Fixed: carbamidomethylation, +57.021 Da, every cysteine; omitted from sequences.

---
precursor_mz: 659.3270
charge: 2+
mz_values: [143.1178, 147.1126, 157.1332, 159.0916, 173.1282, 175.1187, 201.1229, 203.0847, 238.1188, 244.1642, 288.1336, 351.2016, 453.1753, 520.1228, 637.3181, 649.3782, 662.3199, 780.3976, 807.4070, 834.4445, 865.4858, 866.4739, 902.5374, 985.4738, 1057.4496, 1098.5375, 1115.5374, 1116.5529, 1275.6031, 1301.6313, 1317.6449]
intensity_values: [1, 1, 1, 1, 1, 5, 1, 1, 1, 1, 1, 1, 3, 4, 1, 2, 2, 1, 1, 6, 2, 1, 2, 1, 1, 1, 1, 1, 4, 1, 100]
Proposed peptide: MALDIEIATYR, carrying a sodium ion in place of a proton (+21.982 Da) at an undetermined site [40%]
Matched peaks: 1317.6449 [parent], 175.1187 [y1], 453.1753 [b4], 865.4858 [y7], 1098.5375 [y9-NH3], 985.4738 [y8-NH3], 203.0847 [b2]

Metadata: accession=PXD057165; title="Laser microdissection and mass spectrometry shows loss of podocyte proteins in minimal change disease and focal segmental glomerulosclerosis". Species: Homo sapiens. Recorded for this sample: material: kidney glomeruli (laser-microdissected, FFPE biopsy); clinical group: membranous nephropathy. Proteolytic enzyme: trypsin. Analysis was carried out on Q Exactive.